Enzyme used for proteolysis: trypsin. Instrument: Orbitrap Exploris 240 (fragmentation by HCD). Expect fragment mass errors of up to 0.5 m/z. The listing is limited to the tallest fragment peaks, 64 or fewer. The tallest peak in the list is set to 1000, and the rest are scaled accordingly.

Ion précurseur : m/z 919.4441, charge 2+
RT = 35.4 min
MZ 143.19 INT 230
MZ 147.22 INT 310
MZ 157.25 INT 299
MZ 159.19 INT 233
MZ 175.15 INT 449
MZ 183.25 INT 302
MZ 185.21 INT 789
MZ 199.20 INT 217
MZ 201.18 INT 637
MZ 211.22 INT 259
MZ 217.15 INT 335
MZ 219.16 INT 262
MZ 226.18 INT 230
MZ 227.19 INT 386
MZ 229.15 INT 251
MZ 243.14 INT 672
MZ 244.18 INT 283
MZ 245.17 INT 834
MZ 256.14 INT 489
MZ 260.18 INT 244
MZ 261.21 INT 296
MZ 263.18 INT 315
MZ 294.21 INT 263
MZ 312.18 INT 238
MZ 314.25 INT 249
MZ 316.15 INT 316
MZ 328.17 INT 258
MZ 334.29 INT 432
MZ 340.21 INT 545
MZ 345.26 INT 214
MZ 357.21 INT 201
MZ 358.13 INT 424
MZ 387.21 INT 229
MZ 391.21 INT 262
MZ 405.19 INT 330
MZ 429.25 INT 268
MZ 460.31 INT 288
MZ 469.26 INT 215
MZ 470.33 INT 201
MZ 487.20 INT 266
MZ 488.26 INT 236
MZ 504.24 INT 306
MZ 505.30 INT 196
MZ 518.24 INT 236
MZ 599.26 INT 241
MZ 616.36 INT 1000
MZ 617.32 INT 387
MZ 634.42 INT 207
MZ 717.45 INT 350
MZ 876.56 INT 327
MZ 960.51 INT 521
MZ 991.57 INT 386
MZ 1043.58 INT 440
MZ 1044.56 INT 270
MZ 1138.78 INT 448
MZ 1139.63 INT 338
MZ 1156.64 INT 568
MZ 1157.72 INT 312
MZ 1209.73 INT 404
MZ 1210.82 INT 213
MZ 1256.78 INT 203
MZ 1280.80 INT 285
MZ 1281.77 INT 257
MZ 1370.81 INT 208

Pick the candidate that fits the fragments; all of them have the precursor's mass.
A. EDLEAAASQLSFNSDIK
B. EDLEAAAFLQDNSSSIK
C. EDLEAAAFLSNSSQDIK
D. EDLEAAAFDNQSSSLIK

Answer D: EDLEAAAFDNQSSSLIK.

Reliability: 99%
Annotation: 147.22 is y1, 217.15 is a2, 227.19 is b2-H2O, 245.17 is b2, 260.18 is y2, 340.21 is b3-H2O, 358.13 is b3, 460.31 is y4, 469.26 is b4-H2O, 487.20 is b4, 634.42 is y6, 876.56 is y8, 991.57 is y9, 1138.78 is y10, 1139.63 is y10 M+1, 1209.73 is y11, 1210.82 is y11 M+1, 1280.80 is y12, 1281.77 is y12 M+1